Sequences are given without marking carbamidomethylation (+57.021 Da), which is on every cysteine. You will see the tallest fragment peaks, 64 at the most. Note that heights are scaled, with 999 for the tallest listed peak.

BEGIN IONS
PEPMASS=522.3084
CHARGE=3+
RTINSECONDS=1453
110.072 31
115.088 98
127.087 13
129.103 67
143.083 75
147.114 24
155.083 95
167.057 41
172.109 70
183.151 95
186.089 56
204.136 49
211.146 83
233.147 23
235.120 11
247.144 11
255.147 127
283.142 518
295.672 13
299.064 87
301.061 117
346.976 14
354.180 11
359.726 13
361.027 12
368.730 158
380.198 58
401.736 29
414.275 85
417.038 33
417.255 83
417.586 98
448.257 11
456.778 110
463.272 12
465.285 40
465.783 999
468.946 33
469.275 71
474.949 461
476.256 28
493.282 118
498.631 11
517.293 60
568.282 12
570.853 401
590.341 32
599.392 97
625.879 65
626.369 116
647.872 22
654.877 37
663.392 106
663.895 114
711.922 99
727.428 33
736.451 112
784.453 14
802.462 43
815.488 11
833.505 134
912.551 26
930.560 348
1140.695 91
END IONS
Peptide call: AAPGQPLPPHGKPLGK - firm, 99%
PTMs: none
Monoisotopic mass: 1563.8885 Da
Precursor mass error: +9.5 ppm
Bond coverage: 11 of 15
Protein: Cytoplasmic dynein 2 heavy chain 1 (DYNC2H1, Q8NCM8)
Precursor neutral mass: 1563.903 Da
Assigned peaks: 147.114 -> y1, 204.136 -> y2, 414.275 -> y4, 599.392 -> y6, 736.451 -> y7, 368.730 -> y7 2+, 833.505 -> y8, 417.255 -> y8 2+, 930.560 -> y9, 465.783 -> y9 2+, 1140.695 -> y11, 570.853 -> y11 2+, 663.392 -> y13 2+, 711.922 -> y14 2+, 474.949 -> y14 3+, 498.631 -> y15 3+, 143.083 -> b2, 129.103 -> y1-H2O, 626.369 -> y12-NH3 2+, 654.877 -> y13-NH3 2+, 115.088 -> a2, 127.087 -> internal PG-CO, 155.083 -> internal PG, 183.151 -> internal PL-CO, 186.089 -> internal GQ, 211.146 -> internal PL, 235.120 -> internal PH, 283.142 -> internal PGQ, 354.180 -> internal APGQ, 380.198 -> internal PGQP, 493.282 -> internal PGQPL, 517.293 -> internal PPHGK, 110.072 -> Imm-H, 663.895 -> y13 2+ isotope

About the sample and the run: organism=Homo sapiens. The sample was digested using trypsin. Which fragmentation method? HCD.